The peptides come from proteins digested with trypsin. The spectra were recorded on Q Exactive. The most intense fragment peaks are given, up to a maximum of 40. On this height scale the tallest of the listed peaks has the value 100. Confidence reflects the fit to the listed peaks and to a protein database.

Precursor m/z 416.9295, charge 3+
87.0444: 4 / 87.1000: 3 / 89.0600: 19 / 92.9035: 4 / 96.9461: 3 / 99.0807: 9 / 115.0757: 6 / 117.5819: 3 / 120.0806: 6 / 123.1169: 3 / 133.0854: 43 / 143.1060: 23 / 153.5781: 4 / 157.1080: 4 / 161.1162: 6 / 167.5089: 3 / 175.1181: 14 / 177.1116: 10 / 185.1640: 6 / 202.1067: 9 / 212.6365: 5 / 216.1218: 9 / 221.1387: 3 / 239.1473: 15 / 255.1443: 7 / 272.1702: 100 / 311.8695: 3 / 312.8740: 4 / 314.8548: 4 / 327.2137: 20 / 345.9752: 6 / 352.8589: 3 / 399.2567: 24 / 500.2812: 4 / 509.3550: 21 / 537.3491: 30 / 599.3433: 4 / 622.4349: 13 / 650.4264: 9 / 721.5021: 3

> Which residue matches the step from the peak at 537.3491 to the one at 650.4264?
The observed gap, 113.0773, agrees with the residue mass of leucine or isoleucine (L/I), 113.0841.

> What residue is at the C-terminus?
It is arginine (R).

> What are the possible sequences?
{"RGLPLIVIDPR": "near certain"}

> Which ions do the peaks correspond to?
y(2) 272.1702
b(5) 537.3491
a(5) 509.3550
b(3) 327.2137
y(1) 175.1181
a(6) 622.4349
b(6) 650.4264
y(2)-NH3 255.1443
b(4)++ 212.6365
y(5) 599.3433
y(1)-H2O 157.1080
y(4) 500.2812

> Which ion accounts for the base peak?
Peak at m/z 272.1702, assigned y(2): the last 2 residues (PR), charge 1+.

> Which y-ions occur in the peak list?
y1, y2, y4 and y5.

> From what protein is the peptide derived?
Formate dehydrogenase, alpha subunit (fdsA, A0A0K2GHV6), residues 405 to 415.